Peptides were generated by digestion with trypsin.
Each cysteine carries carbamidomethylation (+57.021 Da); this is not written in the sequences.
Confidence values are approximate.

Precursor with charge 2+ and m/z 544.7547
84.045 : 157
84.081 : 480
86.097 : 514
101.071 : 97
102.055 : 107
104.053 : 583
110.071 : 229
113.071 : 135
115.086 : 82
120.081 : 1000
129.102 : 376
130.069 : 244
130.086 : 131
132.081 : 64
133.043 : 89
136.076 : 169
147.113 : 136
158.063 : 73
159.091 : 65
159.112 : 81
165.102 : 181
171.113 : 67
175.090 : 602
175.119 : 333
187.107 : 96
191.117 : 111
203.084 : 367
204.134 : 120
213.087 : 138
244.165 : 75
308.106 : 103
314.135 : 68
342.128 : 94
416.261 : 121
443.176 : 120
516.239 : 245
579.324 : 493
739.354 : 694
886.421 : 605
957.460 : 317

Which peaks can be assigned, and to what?
- y1 +R, 175.119
- y3 +QI, 416.261
- y4 +Y, 579.324
- y5 +C, 739.354
- y6 +F, 886.421
- y7 +A, 957.460
- b2 +MA, 203.084
- a2, 175.090
- int. FC, 308.106
- immonium Q-NH3, 84.045
- immonium L/I, 86.097
- immonium Q, 101.071
- immonium M, 104.053
- immonium F, 120.081
- immonium C(cam), 133.043
- immonium Y, 136.076

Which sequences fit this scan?
MAFCYQIR
Match confidence: 99%

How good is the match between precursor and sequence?
By calculation the m/z is 544.7544, which means an error of +0.5 ppm.

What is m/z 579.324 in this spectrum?
The annotation at m/z 579.324 is y4, which stands for the last 4 residues (YQIR), charge 1+.